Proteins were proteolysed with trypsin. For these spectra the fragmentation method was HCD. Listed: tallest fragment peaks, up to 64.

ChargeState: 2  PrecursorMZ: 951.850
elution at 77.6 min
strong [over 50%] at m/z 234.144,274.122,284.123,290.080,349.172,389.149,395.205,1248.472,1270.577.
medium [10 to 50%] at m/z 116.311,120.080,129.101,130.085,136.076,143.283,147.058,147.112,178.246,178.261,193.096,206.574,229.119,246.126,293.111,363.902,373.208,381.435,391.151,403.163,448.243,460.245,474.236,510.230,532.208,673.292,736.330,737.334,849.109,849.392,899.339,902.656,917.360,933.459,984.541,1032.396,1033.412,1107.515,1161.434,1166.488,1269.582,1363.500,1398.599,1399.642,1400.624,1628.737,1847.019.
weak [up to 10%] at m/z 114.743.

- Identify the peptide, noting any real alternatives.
  GYGDFDSEDEDYDYGR
Est. probability: 0.99

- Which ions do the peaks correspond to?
  395.205 y3 | 510.230 y4 | 673.292 y5 | 917.360 y7 | 1032.396 y8 | 1161.434 y9 | 1248.472 y10 | 1363.500 y11 | 899.339 y7-H2O | 193.096 a2 | 120.080 imm(F) | 136.076 imm(Y)

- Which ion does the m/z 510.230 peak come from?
  That peak, m/z 510.230, is y4: the last 4 residues (DYGR), charge 1+.

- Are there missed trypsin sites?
  Zero.